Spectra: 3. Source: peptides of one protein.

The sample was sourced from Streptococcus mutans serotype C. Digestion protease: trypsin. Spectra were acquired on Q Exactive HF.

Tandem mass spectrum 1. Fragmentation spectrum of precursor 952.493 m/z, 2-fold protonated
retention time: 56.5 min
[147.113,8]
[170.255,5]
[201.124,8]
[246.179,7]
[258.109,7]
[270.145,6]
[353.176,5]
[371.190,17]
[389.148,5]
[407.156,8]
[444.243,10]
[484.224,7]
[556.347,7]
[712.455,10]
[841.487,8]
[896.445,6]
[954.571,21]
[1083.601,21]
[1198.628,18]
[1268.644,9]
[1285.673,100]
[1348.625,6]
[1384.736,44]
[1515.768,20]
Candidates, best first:
* LSSTMVSDELERPNVVK 99%
Marked peaks: 147.113 y1 | 246.179 y2 | 556.347 y5 | 712.455 y6 | 841.487 y7 | 954.571 y8 | 1083.601 y9 | 1198.628 y10 | 1285.673 y11 | 1384.736 y12 | 1515.768 y13 | 201.124 b2 | 1348.625 b12 | 1268.644 y11-NH3 | 270.145 b3-H2O | 371.190 b4-H2O | 407.156 internal SSTM

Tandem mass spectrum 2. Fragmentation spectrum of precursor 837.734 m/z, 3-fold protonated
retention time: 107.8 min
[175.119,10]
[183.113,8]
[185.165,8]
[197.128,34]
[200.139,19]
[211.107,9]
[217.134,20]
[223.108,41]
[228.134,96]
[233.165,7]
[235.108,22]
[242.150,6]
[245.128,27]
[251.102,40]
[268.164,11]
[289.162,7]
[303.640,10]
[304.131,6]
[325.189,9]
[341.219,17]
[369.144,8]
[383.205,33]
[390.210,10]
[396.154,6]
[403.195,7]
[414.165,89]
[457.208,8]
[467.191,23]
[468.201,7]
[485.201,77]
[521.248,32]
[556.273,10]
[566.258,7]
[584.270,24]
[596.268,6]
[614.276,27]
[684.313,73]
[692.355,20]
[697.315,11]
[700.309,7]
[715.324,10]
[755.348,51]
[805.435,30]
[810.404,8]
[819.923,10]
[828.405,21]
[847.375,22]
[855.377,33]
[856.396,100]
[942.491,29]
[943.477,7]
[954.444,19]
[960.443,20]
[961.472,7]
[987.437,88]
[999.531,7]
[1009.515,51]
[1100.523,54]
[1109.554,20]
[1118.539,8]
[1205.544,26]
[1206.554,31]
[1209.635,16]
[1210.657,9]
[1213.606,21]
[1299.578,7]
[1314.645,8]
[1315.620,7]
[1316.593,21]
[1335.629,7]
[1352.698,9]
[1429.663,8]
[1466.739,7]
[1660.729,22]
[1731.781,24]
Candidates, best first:
* SYYAVPVAGSSDTLLMTAYMTNR 99%
Marked peaks: 175.119 y1 | 289.162 y2 | 390.210 y3 | 521.248 y4 | 684.313 y5 | 755.348 y6 | 856.396 y7 | 987.437 y8 | 1100.523 y9 | 1213.606 y10 | 1314.645 y11 | 251.102 b2 | 414.165 b3 | 485.201 b4 | 584.270 b5 | 396.154 b3-H2O | 467.191 b4-H2O | 566.258 b5-H2O | 223.108 a2 | 457.208 a4 | 556.273 a5 | 197.128 internal VP | 228.134 internal VAG | 235.108 internal YA | 268.164 internal AVP | 304.131 internal MTA | 325.189 internal PVAG

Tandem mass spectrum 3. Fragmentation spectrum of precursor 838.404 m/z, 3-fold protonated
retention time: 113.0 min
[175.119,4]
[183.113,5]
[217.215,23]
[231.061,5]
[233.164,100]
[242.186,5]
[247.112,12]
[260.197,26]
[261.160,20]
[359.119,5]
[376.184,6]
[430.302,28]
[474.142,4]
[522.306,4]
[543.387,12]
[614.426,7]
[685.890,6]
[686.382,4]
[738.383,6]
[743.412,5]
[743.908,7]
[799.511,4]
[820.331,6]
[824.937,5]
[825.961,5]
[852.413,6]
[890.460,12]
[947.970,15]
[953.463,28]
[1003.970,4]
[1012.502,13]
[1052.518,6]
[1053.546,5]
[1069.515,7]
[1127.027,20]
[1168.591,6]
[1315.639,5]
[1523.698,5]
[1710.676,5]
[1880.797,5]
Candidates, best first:
* FLDDQDMYN[+0.9840]RASWANAAIGILK 90%
* FLDDQDMYNRASWAN[+0.9840]AAIGILK 5%
Positional isomers that this scan does not fully resolve.
Marked peaks, assuming the first: 260.197 y2 | 430.302 y4 | 543.387 y5 | 614.426 y6 | 799.511 y8 | 685.890 y13(2+) | 743.412 y14(2+) | 824.937 y15(2+) | 890.460 y16(2+) | 947.970 y17(2+) | 1069.515 y19(2+) | 1127.027 y20(2+) | 261.160 b2 | 376.184 b3 | 242.186 y2-H2O | 233.164 a2 | 231.061 internal DD | 359.119 internal DDQ | 474.142 internal DDQD | 743.908 y14(2+) isotope

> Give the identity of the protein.
Levansucrase (ftf, P11701).

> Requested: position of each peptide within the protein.
FLDDQDMYNRASWANAAIGILK (450-471), LSSTMVSDELERPNVVK (489-505), SYYAVPVAGSSDTLLMTAYMTNR (576-598).

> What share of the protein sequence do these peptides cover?
Together they cover 62 out of 795 residues (8%).